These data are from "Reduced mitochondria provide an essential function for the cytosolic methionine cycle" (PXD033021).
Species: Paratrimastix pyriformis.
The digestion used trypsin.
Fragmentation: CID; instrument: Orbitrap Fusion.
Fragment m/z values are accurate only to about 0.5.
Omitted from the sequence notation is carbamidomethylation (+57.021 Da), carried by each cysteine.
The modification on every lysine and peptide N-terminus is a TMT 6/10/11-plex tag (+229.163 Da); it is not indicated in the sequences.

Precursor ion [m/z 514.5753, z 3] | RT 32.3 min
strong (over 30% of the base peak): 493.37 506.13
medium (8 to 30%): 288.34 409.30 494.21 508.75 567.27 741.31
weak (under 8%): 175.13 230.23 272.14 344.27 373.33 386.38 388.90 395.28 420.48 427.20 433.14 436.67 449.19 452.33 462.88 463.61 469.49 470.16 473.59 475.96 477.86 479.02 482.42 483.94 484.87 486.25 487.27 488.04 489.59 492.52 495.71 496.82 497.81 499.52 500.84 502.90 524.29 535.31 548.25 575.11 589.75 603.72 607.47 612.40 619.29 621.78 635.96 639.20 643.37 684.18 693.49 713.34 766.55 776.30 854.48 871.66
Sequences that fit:
1. FGNAM[+15.9949]HDDHPR, near certain, 99%
Modified residues: oxidation on M5
Calculated mass: 1540.7044 Da
Precursor error: -0.2 ppm
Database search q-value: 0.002
Protein match: Cullin-associated NEDD8-dissociated protein 1 (PAPYR_1660, A0ABQ8UUC3)
Taxon: Paratrimastix pyriformis
Observed mass: 1540.704 Da
Labelled peaks:
y4-H2O	506.13
b8++	567.27
precursor-H2O+++	508.75
y3	409.30
y8++	497.81
b4	619.29
y2	272.14
y5	639.20
y4	524.29
b6++	452.33
y1	175.13
b9++	635.96
y6	776.30